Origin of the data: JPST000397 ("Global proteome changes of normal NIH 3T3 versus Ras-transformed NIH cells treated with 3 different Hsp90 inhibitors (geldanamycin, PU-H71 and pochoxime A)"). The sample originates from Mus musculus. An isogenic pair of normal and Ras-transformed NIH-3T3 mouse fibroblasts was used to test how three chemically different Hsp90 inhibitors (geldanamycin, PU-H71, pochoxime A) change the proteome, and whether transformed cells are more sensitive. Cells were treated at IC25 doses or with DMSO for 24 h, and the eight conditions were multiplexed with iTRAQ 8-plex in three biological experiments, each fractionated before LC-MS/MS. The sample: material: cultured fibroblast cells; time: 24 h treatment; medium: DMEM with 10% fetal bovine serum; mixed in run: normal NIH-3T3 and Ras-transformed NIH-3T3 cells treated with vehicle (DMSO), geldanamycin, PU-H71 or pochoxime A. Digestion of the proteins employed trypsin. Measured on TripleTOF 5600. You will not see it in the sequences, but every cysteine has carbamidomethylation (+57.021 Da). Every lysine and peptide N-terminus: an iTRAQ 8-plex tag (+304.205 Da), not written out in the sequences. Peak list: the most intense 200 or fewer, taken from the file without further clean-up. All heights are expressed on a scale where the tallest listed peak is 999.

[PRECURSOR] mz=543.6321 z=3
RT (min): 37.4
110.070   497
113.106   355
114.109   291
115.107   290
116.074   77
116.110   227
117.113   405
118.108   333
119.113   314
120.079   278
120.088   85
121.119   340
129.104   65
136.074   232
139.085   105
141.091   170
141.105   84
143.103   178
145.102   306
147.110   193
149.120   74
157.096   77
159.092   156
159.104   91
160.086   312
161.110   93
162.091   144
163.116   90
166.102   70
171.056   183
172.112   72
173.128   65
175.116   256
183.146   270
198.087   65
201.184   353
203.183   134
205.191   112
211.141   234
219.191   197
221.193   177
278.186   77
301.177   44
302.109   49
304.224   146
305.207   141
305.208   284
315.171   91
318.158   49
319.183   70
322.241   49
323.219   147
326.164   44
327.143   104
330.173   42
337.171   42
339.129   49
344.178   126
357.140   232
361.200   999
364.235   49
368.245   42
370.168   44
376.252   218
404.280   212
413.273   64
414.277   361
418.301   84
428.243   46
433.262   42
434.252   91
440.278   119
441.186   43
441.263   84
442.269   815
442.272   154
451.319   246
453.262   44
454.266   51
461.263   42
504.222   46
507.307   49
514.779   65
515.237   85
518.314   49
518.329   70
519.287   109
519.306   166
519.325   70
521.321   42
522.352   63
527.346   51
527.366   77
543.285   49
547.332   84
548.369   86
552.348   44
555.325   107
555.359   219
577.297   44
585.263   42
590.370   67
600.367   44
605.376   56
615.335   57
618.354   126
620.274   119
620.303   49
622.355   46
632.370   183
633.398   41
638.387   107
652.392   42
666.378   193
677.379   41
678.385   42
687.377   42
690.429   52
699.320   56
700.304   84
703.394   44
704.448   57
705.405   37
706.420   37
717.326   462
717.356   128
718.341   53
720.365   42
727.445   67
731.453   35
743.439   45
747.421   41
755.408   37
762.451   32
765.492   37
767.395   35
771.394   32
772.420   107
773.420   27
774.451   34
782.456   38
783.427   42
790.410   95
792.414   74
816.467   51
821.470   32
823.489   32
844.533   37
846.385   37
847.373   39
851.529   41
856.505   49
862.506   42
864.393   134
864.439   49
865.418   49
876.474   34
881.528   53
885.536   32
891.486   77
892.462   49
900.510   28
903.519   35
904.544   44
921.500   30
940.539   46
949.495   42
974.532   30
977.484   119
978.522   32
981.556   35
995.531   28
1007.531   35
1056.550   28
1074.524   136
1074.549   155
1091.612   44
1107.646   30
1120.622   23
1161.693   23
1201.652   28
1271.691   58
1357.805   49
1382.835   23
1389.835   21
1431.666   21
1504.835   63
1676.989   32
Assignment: HIPLFPGSDWR
Estimated confidence: 0.99
Mods: only the fixed ones
Elemental formula: C70[13C]7H113N20[15N]O18
Calculated monoisotopic mass: 1627.8778 Da
Error: -2.0 ppm
Intensity explained: 34%
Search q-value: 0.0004
From protein: DNA (cytosine-5)-methyltransferase 1 (Dnmt1, P13864)
Residues: 1430-1440
Protein's organism: Mus musculus
Order not shown by the fragments: G7-D9
What each peak is:
110.070,immonium H
113.106,tag reporter
114.109,tag reporter
115.107,tag reporter
116.110,tag reporter
117.113,tag reporter
118.108,tag reporter
119.113,tag reporter
121.119,tag reporter
159.092,immonium W
175.116,y(1)
278.186,b(2)++
344.178,y(2)-NH3
357.140,PGSD internal
361.200,y(2)
414.277,a(1)
442.272,b(1)
527.366,a(2)
555.359,b(2)
620.274,y(5)
699.320,y(6)-H2O
700.304,y(6)-NH3
717.326,y(6)
765.492,b(4)
846.385,y(7)-H2O
847.373,y(7)-NH3
864.393,y(7)
977.484,y(8)
1074.549,y(9)